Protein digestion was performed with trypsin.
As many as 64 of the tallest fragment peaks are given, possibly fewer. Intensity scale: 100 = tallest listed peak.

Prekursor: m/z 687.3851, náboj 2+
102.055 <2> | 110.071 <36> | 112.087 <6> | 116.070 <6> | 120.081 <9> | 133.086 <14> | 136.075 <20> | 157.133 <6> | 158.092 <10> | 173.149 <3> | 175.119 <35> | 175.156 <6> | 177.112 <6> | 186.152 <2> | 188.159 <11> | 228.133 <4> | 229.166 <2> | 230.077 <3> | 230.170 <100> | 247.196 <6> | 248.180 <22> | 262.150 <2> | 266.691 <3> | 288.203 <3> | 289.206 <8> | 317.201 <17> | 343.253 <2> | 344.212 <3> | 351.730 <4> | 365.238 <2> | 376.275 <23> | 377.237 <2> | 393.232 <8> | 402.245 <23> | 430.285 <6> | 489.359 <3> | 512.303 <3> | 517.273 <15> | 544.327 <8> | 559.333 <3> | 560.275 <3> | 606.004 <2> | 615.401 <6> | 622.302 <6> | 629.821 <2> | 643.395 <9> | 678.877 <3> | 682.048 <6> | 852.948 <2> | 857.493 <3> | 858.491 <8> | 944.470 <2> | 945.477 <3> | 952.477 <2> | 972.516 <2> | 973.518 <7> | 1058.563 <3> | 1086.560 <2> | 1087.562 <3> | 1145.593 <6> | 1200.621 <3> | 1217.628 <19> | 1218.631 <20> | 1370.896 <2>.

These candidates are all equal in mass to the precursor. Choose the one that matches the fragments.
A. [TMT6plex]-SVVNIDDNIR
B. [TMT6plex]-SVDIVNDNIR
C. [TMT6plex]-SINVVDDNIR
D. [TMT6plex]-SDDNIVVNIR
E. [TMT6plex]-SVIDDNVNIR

C.

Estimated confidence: secure, 99%
Fragment assignments: y1 (175.119); y2 (288.203); y3 (402.245); y4 (517.273); y8 (944.470); b1 (317.201); b2 (430.285); b3 (544.327); b4 (643.395); b6 (857.493); b7 (972.516); b8 (1086.560); y1-NH3 (158.092); a1 (289.206); a4 (615.401); a8 (1058.563); immonium R-NH3 (112.087); intact tag (230.170)